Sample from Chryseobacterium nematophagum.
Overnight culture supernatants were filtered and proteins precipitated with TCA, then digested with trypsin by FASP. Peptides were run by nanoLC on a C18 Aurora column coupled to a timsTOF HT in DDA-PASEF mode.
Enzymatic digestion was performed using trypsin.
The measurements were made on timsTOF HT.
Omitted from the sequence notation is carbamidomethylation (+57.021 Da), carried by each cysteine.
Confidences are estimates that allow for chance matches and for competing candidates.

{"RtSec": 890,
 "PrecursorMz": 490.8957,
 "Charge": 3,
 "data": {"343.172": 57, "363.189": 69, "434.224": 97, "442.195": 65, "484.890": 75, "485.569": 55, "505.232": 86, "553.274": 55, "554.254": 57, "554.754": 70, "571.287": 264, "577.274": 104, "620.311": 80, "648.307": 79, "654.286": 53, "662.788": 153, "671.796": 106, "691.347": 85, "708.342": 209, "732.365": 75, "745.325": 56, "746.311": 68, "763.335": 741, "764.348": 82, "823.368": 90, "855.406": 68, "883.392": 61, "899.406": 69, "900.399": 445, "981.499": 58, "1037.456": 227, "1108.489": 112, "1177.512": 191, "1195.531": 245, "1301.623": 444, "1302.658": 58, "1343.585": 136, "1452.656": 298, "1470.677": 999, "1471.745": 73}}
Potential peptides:
1. RGEFSADHHASEK (99%)
PTMs: none | Calculated monoisotopic mass: 1469.6648 Da | Share of listed intensity explained: 73% | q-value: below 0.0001 | Residues the ladder does not order: R1-E3, F4-S5
Marked peaks: 363.189: y3, 434.224: y4, 571.287: y5, 708.342: y6, 823.368: y7, 343.172: b3, 577.274: b5, 648.307: b6, 763.335: b7, 900.399: b8, 1037.456: b9, 1108.489: b10, 554.754: b10^2+, 1195.531: b11, 662.788: b12^2+, 553.274: y5-H2O, 554.254: y5-NH3, 745.325: b7-H2O, 746.311: b7-NH3, 442.195: b8-NH3^2+, 1177.512: b11-H2O, 654.286: b12-NH3^2+, 620.311: a6, 484.890: prec-H2O^3+, 1470.677: prec